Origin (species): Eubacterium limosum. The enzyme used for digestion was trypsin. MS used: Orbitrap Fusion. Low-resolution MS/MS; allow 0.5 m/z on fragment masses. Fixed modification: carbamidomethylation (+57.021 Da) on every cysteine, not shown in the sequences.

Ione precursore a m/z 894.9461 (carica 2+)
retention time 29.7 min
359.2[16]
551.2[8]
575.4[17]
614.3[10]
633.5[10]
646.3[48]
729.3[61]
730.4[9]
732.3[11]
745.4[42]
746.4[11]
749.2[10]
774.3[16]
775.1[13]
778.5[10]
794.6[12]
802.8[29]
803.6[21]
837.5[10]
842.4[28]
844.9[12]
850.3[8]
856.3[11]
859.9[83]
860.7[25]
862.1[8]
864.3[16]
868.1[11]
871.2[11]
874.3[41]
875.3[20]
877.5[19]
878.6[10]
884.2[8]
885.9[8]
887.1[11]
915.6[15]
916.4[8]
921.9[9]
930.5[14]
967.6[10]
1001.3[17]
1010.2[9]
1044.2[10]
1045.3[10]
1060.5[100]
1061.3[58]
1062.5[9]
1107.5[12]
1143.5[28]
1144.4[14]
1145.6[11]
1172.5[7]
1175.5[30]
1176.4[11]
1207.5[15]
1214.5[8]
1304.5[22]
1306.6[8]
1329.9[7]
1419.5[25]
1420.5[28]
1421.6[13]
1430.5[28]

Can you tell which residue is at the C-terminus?
Residue: arginine (R).

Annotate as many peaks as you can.
1060.5	y9
859.9	y15^2
729.3	b7
1061.3	y9 13C
646.3	y6
745.4	y7
874.3	y8
1175.5	y10
802.8	y14^2
1143.5	b10
1430.5	b13
1419.5	y12
1304.5	y11
875.3	y8 13C
575.4	y5
774.3	y13^2
359.2	y3
915.6	b8
1144.4	b10 13C
746.4	y7 13C
1176.4	y10 13C
614.3	b6
730.4	b7 13C
916.4	b8 13C
885.9	p-18^2
1214.5	b11
850.3	y15-18^2

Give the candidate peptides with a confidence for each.
AIGKDEDWEVATDALR, 99%